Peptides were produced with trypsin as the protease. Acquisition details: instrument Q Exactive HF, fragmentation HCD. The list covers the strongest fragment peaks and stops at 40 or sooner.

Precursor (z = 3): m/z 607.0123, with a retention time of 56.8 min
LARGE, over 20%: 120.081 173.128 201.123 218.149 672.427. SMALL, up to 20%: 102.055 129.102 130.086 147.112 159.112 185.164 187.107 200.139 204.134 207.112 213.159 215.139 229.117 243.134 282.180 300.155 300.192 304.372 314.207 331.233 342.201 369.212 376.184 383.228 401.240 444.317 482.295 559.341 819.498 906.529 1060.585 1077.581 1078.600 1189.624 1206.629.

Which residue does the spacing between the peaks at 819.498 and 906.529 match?
Peak-to-peak difference 87.031; matches serine (S), residue mass 87.032.

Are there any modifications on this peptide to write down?
No.

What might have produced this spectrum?
SLLTVVEGNSFLDLIAK [0.99]

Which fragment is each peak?
mz,ion
102.055,imm E
120.081,imm F
129.102,y(1)-H2O
130.086,y(1)-NH3
147.112,y(1)
173.128,a(2)
200.139,y(2)-H2O
201.123,b(2)
215.139,int. LT
218.149,y(2)
229.117,int. VE
282.180,int. TVV-H2O
300.192,int. TVV
314.207,b(3)
331.233,y(3)
342.201,int. LDL
376.184,int. FLD
444.317,y(4)
559.341,y(5)
672.427,y(6)
819.498,y(7)
906.529,y(8)
1077.581,y(10)
1206.629,y(11)

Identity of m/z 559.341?
The peak at m/z 559.341 is assigned to y(5), which represents the last 5 residues (DLIAK), charge 1+.